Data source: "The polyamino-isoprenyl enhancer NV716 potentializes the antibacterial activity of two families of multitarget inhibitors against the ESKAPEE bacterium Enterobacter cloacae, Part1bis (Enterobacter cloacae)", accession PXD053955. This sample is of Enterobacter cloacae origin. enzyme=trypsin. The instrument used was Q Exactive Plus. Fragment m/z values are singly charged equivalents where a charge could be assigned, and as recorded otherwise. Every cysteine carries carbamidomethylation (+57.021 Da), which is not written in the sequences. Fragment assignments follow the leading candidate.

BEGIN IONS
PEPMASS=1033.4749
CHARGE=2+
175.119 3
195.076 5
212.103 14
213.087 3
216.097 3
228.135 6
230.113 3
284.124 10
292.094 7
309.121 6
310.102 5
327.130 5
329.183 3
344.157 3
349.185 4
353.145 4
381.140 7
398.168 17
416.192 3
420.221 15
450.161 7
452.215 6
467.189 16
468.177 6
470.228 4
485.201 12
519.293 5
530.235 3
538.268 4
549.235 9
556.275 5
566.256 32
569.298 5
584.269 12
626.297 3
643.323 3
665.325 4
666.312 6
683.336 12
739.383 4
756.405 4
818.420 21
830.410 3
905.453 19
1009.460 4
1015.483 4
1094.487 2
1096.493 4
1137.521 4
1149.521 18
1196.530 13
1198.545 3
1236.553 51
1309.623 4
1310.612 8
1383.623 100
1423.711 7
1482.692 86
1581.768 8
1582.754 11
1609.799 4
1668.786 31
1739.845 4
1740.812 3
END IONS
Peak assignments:
- y_1 +R, 175.119
- y_3 +SS, 349.185
- y_4 +A, 420.221
- y_5 +V, 519.293
- y_8 +PMA, 818.420
- y_9 +S, 905.453
- y_11 +DE, 1149.521
- y_12 +S, 1236.553
- y_13 +F, 1383.623
- y_14 +V, 1482.692
- y_15 +V, 1581.768
- y_16 +S, 1668.786
- y_17 +A, 1739.845
- b_2 +NP, 212.103
- b_3 +D, 327.130
- b_4 +A, 398.168
- b_5 +S, 485.201
- b_6 +V, 584.269
- b_7 +V, 683.336
- b_8 +F, 830.410
- b_2-NH3, 195.076
- b_3-H2O, 309.121
- b_3-NH3, 310.102
- b_4-NH3, 381.140
- b_5-H2O, 467.189
- b_5-NH3, 468.177
- b_6-H2O, 566.256
- b_7-H2O, 665.325
- b_7-NH3, 666.312
- a_6, 556.275
- int PD, 213.087
- int PDA, 284.124
- int AVAS, 329.183
- int PDASV, 470.228
- int PDASVV, 569.298
Top hit: NPDASVVFSDESPMAVASSR (confidence 0.99)
Formula: C86H136N24O33S
Calculated mass: 2064.9422 Da
Backbone bonds with an ion: 14 of 19
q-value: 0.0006
Source protein: Ribosomal RNA large subunit methyltransferase G (rlmG, A0A144FWY2)